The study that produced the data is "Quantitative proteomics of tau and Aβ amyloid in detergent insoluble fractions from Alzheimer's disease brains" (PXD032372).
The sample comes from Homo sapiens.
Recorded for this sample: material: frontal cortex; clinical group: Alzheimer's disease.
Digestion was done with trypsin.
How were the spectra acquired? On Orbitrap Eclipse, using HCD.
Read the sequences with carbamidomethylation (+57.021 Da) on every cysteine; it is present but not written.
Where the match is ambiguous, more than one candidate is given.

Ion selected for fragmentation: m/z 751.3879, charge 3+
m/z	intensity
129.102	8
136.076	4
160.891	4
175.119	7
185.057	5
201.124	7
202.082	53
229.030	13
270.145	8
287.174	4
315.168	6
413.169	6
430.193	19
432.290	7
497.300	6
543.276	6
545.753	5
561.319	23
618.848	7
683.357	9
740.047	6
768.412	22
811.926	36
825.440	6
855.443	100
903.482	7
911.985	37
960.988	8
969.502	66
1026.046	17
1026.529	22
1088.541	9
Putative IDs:
#1 SNIDISSGLEDEEPKRPLPR (0.99)
Stretches of unproven order: S1-N2, G8-L9, E10-D11, E12-P19
Ion assignments:
175.119,y1
185.057,b2-NH3
201.124,IS internal
202.082,b2
287.174,a3
315.168,b3
413.169,b4-NH3
430.193,b4
543.276,b5
561.319,y9 2+
683.357,y11 2+
768.412,y13 2+
811.926,y14 2+
855.443,y15 2+
903.482,y16-NH3 2+
911.985,y16 2+
960.988,y17-NH3 2+
969.502,y17 2+
1026.046,y18 2+